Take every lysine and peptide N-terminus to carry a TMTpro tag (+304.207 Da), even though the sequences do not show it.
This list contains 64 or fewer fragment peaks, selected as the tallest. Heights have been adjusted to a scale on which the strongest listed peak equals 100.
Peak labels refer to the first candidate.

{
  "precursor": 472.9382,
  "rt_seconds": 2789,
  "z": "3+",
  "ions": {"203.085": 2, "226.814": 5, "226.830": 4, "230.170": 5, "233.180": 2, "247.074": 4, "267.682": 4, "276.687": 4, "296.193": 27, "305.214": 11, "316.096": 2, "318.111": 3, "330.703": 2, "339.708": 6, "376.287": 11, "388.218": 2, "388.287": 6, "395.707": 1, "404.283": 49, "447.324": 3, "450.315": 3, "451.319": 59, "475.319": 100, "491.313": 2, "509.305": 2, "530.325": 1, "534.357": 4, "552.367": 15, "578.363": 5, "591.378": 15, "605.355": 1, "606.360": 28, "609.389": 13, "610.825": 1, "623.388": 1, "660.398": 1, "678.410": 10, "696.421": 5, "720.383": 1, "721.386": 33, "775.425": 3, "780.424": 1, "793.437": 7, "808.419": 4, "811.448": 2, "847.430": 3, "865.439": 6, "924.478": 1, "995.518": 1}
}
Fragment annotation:
203.085	int AM
247.074	int MD
267.682	y2-H2O++
276.687	y2++
296.193	y3-H2O++
305.214	intact tag
318.111	int AMD
339.708	y4-H2O++
376.287	a1
404.283	b1
447.324	a2
451.319	y1
475.319	b2
534.357	y2-H2O
552.367	y2
578.363	a3
591.378	y3-H2O
606.360	b3
609.389	y3
678.410	y4-H2O
696.421	y4
721.386	b4
780.424	a5
793.437	y5-H2O
808.419	b5
811.448	y5
847.430	b6-H2O
865.439	b6
924.478	y6-H2O
995.518	y7-H2O
Ranking:
1) VAMDSGTK (very strong, 99%)
Modified residues: only the fixed ones
Molecular formula: C48[13C]14H107N11[15N]4O19S
Calculated monoisotopic mass: 1415.7939 Da
Precursor mass error: -0.8 ppm
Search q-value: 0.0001
Stretches of unproven order: none

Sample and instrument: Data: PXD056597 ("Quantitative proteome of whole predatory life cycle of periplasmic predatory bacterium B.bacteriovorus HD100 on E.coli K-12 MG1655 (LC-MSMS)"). The sample analysed here came from Bdellovibrio bacteriovorus HD100. Experimental condition: strain: HD100 and K-12 MG1655; material: cell pellet; genotype: wild type; medium: Ca/HEPES buffer. The protein sample was treated with trypsin for digestion. The data come from Orbitrap Fusion Lumos.